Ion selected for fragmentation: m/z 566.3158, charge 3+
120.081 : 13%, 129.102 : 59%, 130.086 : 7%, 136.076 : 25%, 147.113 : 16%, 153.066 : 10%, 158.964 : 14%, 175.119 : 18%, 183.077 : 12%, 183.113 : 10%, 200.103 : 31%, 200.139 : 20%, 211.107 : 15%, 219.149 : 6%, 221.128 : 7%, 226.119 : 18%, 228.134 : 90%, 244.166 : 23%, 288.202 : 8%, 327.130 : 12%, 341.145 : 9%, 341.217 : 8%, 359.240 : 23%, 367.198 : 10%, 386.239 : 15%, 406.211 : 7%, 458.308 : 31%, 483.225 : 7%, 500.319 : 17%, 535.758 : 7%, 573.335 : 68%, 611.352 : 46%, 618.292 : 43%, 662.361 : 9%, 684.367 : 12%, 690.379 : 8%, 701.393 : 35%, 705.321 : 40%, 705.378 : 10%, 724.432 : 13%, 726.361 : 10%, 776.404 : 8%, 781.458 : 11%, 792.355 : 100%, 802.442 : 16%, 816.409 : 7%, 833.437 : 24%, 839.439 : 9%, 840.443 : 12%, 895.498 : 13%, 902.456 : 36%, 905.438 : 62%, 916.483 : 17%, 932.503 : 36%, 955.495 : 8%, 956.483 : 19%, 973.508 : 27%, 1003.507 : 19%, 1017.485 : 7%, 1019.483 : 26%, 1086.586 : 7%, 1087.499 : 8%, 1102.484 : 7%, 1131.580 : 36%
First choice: KLGSPQLGNTQDVALR
Assignment confidence: secure
Other candidates: nothing close
Modifications: none; Chemical formula: C72H125N23O24; Bonds covered: 11 of 15; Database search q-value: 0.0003; Organism: Nitrososphaera viennensis; Observed mass: 1695.926 Da; Residues the ladder does not order: K1-S4, P5-Q6
Peaks accounted for: y1 = 175.119, y2 = 288.202, y3 = 359.240, b4 = 386.239, y4 = 458.308, y5 = 573.335, b6 = 611.352, y6-NH3 = 684.367, y6 = 701.393, b14^2+ = 705.378, b7 = 724.432, y15-NH3^2+ = 776.404, b8 = 781.458, y7 = 802.442, b9 = 895.498, y8 = 916.483, y9-H2O = 955.495, y9-NH3 = 956.483, y9 = 973.508, y10 = 1086.586

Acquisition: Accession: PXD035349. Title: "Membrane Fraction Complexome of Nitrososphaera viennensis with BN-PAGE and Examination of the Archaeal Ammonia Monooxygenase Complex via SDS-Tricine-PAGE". The sample was prepared from Nitrososphaera viennensis EN76. Cleaved with trypsin. The mass spectrometer was Q Exactive HF. Charge deconvolution was applied to those fragments whose charge was readable.